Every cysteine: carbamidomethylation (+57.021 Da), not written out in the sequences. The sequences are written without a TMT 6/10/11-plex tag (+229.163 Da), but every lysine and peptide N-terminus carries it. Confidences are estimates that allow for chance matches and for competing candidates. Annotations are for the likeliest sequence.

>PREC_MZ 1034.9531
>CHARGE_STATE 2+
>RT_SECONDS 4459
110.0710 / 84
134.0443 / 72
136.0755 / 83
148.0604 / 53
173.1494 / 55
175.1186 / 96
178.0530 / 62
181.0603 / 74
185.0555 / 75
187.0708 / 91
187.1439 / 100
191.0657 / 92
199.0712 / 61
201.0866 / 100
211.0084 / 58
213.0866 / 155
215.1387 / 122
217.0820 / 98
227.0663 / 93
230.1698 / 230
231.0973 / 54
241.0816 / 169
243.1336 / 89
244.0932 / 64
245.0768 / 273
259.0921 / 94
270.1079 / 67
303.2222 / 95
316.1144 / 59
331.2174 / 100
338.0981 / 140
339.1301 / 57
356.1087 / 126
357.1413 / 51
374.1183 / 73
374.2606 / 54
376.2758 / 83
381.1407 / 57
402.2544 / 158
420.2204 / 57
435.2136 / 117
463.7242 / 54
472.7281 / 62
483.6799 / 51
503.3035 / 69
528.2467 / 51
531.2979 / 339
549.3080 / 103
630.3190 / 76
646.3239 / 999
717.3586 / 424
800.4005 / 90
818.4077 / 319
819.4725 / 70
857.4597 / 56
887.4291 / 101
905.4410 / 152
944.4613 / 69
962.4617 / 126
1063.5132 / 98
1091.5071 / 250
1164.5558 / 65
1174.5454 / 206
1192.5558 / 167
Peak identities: 134.0443 -> y1 +D, 191.0657 -> y2 +G, 331.2174 -> b1 +T, 402.2544 -> b2 +A, 531.2979 -> b3 +E, 646.3239 -> b4 +N[Deamidated], 717.3586 -> b5 +A, 818.4077 -> b6 +T, 905.4410 -> b7 +S, 962.4617 -> b8 +G, 1091.5071 -> b9 +E, 1192.5558 -> b10 +T, 244.0932 -> y3-H2O, 800.4005 -> b6-H2O, 887.4291 -> b7-H2O, 1174.5454 -> b10-H2O, 303.2222 -> a1, 374.2606 -> a2, 503.3035 -> a3, 1063.5132 -> a9, 1164.5558 -> a10, 187.0708 -> N[Deamidated]A internal, 187.1439 -> TL-CO internal, 201.0866 -> AE internal, 213.0866 -> ET-H2O internal, 215.1387 -> TL internal, 217.0820 -> EN[Deamidated]-CO internal, 227.0663 -> EN[Deamidated]-H2O internal, 231.0973 -> ET internal, 241.0816 -> EE-H2O internal, 243.1336 -> LE internal, 245.0768 -> EN[Deamidated] internal, 259.0921 -> EE internal, 316.1144 -> AEN[Deamidated] internal, 230.1698 -> whole tag
Call: TAEN[Deamidated]ATSGETLEENEAGD isolated at M+1
Certainty: fair
Also possible: TAEN[Deamidated]ATSGETLEEN[Deamidated]EAGD (speculative)
Organism: Homo sapiens
Observed mass: 2067.892 Da (M+1 peak)

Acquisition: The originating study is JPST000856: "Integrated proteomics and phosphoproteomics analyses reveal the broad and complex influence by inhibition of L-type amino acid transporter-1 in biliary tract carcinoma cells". Source species: Homo sapiens. Experimental condition: strain: KKU-055; material: biliary tract cancer cells; extract: whole proteome. Proteins were digested with trypsin. MS/MS acquired on Q Exactive.